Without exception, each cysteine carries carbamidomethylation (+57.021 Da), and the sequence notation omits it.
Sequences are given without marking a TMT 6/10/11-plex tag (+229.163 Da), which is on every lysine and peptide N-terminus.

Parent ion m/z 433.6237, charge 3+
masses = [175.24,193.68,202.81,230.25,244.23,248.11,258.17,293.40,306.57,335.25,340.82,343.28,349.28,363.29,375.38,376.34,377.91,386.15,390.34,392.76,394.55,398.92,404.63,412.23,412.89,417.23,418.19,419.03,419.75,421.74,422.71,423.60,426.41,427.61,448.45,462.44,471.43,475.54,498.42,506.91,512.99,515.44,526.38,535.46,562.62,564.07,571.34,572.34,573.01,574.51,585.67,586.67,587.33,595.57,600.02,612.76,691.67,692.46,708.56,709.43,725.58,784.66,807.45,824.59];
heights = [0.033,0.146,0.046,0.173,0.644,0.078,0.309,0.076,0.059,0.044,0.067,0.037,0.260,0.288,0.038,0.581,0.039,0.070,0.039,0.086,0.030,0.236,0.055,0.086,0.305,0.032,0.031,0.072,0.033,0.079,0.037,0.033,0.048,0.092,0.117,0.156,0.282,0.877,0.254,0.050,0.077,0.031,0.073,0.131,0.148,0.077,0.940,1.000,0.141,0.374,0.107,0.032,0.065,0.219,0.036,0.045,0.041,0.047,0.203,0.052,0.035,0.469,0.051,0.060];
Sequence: REPLVVK
Est. probability: 0.99
Monoisotopic mass: 1297.8488 Da | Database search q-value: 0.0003 | Source protein: Obscurin (Obscn, A2AAJ9) | Observed mass: 1297.849 Da
Ions assigned:
193.68  b1++
258.17  b2++
363.29  b4++
376.34  y1
392.76  y5++
412.89  b5++
448.45  y6-H2O++
462.44  b6++
475.54  y2
498.42  b2-NH3
515.44  b2
574.51  y3
595.57  b3-NH3
725.58  b4
784.66  y5
824.59  b5

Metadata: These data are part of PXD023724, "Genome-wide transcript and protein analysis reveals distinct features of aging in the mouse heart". The sample was taken from Mus musculus. Whole hearts lysed in SDS buffer, reduced/alkylated, methanol/chloroform precipitated, Lys-C/trypsin digested, TMT 10-plex labelled, basic reversed-phase fractionated into 24 fractions, LC-MS/MS on Orbitrap Fusion. Conditions of this sample: strain: Diversity Outbred; material: heart; mixed in run: 10 mice of ages 6, 12 and 18 months, both sexes. Protein cleavage by trypsin. These are CID spectra acquired on Orbitrap Fusion. MS2 resolution: low (0.5 m/z tolerance).